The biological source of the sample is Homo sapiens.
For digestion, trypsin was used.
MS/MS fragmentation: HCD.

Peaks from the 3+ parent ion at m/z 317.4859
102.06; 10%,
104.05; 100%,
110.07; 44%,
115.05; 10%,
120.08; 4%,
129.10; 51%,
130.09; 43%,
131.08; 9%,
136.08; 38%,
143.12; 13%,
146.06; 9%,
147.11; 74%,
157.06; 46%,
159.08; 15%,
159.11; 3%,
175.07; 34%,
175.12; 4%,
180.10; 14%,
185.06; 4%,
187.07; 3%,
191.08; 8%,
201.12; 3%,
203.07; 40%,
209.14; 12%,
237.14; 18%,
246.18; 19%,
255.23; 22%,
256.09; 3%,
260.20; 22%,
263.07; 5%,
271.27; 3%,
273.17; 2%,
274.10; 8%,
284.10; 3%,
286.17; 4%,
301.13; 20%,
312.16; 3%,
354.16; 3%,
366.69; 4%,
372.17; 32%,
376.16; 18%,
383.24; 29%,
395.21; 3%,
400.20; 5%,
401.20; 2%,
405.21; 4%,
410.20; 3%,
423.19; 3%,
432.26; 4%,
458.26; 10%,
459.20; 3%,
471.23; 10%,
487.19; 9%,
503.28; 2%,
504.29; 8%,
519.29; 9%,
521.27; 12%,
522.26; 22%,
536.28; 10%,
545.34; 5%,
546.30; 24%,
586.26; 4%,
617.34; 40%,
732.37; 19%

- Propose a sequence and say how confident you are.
  #1 MSDAYHVK	near certain

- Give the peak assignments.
  104.05  imm. M
110.07  imm. H
129.10  y1-H2O+
130.09  y1-NH3+
136.08  imm. Y
147.11  y1+
159.08  internal-DA-CO
175.07  internal-SD-CO
185.06  internal-SD-H2O
187.07  internal-DA
191.08  a2+
203.07  internal-SD
209.14  internal-HV-CO
237.14  internal-HV
246.18  y2+
256.09  internal-SDA-H2O
274.10  internal-SDA
301.13  internal-YH
366.69  y6++
372.17  internal-AYH
383.24  y3+
400.20  internal-YHV
401.20  y7-H2O++
410.20  y7++
471.23  internal-AYHV
487.19  internal-DAYH
546.30  y4+
617.34  y5+
732.37  y6+

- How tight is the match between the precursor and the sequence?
  Against the calculated m/z of 317.4849, the error is +3.3 ppm.